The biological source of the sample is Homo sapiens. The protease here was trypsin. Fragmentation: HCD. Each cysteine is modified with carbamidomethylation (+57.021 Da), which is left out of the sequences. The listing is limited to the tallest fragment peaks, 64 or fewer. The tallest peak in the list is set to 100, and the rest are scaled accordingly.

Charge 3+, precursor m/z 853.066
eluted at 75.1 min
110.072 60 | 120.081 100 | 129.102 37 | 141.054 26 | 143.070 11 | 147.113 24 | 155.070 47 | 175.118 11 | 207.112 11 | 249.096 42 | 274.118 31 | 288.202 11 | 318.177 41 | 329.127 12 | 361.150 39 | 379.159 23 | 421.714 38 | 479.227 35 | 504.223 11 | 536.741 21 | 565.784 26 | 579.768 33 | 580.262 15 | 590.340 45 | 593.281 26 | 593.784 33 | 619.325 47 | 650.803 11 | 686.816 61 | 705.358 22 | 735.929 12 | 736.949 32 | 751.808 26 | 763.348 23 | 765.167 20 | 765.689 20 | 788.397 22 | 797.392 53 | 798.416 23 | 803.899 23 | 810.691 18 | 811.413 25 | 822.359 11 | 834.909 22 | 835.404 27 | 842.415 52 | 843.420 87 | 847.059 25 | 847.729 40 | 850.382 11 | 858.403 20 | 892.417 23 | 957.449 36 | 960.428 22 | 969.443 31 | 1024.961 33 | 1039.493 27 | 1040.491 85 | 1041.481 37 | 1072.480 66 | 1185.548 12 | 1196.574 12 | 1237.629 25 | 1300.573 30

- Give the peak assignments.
  147.11 → y1
590.34 → y4
705.36 → y5
842.42 → y6
421.71 → y6^2
957.45 → y7
479.23 → y7^2
1072.48 → y8
536.74 → y8^2
1185.55 → y9
593.28 → y9^2
1300.57 → y10
650.80 → y10^2
850.38 → y13^2
969.44 → y15^2
379.16 → b4
858.40 → b8
579.77 → b10^2
686.82 → b12^2
129.10 → y1-H2O
892.42 → y14-NH3^2
960.43 → y15-H2O^2
1024.96 → y16-NH3^2
274.12 → b3-H2O
361.15 → b4-H2O
847.06 → precursor-H2O^3
110.07 → imm. H
120.08 → imm. F
593.78 → y9^2 M+1

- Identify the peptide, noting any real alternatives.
  GSFSIQHTYHVDIN[+0.9840]DHDWTRK
Match confidence: confident